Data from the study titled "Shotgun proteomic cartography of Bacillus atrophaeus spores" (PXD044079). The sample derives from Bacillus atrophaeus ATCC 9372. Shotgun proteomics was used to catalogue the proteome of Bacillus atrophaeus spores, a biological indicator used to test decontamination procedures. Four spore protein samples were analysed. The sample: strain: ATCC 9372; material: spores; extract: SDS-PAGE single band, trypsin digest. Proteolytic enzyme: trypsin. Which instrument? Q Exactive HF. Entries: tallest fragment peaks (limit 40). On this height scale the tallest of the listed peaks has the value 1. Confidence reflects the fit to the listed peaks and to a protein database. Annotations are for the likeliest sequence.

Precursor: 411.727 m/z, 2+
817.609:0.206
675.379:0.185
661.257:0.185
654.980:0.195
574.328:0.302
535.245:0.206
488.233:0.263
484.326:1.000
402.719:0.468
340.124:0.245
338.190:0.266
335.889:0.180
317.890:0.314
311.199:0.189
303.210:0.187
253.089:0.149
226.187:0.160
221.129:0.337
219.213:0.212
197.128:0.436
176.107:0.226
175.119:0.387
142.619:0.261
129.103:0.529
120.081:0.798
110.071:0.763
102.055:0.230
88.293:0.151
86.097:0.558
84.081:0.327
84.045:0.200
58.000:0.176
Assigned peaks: 175.119 y1, 574.328 y6, 535.245 b6, 221.129 a2, 402.719 p-18^2, 86.097 immonium L/I, 120.081 immonium F
Candidate: TFGAGTLR
Assignment confidence: highly likely, 90%
Also possible: none
PTMs: none; Explained intensity: 30%; Protein match: Dipeptide ABC transporter permease (BATR1942_04155, A0ABN3Z6Z0); Position in protein: 217-224; Organism: Bacillus atrophaeus; Precursor neutral mass: 821.439 Da; Order not shown by the fragments: T1-F2, G3-T6